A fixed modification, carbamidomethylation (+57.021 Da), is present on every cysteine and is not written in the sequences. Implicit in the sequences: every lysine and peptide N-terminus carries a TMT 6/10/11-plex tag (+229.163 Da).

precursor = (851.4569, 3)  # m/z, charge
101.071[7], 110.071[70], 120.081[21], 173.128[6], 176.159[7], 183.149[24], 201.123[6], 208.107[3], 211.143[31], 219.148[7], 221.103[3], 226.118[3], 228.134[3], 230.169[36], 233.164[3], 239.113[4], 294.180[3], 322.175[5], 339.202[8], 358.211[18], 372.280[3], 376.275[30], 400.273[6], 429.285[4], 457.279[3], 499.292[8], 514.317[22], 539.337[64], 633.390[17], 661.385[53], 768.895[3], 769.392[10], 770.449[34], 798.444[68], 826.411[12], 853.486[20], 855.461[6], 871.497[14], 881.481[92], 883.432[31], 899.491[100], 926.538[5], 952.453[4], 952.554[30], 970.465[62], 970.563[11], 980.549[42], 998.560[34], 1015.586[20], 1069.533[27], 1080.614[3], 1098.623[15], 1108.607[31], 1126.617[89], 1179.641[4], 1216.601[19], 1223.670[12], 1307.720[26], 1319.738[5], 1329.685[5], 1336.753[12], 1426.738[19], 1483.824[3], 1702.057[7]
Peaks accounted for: [(376.275, "y1 +K"), (539.337, "y2 +Y"), (769.392, "y4 +DD"), (826.411, "y5 +G"), (883.432, "y6 +G"), (970.465, "y7 +S"), (1069.533, "y8 +V"), (1216.601, "y9 +F"), (1329.685, "y10 +L"), (1426.738, "y11 +P"), (400.273, "b2 +GI"), (514.317, "b3 +N"), (661.385, "b4 +F"), (798.444, "b5 +H"), (899.491, "b6 +T"), (998.560, "b7 +V"), (1126.617, "b8 +Q"), (1223.670, "b9 +P"), (1336.753, "b10 +L"), (1483.824, "b11 +F"), (952.453, "y7-H2O"), (768.895, "y12-H2O²⁺"), (881.481, "b6-H2O"), (980.549, "b7-H2O"), (1108.607, "b8-H2O"), (1319.738, "b10-NH3"), (855.461, "b14-NH3²⁺"), (372.280, "a2"), (633.390, "a4"), (770.449, "a5"), (871.497, "a6"), (970.563, "a7"), (1098.623, "a8"), (173.128, "int TV-CO"), (183.149, "int PL-CO"), (201.123, "int TV"), (211.143, "int PL"), (221.103, "int HT-H2O"), (226.118, "int QP"), (228.134, "int IN"), (239.113, "int HT"), (339.202, "int QPL"), (358.211, "int PLF"), (457.279, "int PLFV"), (101.071, "Imm-Q"), (110.071, "Imm-H"), (120.081, "Imm-F"), (230.169, "tag ion")]
Putative IDs:
- GINFHTVQPLFVSGGDDYK [99%]
Modified residues: only the fixed ones; Molecular formula: C112[13C]8H180N26[15N]2O33; Matched intensity: 88%; Cleavages seen: 16 of 18; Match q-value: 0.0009; Source protein: Coatomer subunit alpha (NEMVEDRAFT_v1g187173, A7S9A4); Organism: Nematostella vectensis; Precursor neutral mass: 2551.349 Da

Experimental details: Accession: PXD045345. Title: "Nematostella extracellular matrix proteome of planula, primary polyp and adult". Taxonomy: Nematostella vectensis. Sample details: material: decellularized mesoglea (extracellular matrix). The peptides result from digestion with trypsin. Run on Q Exactive.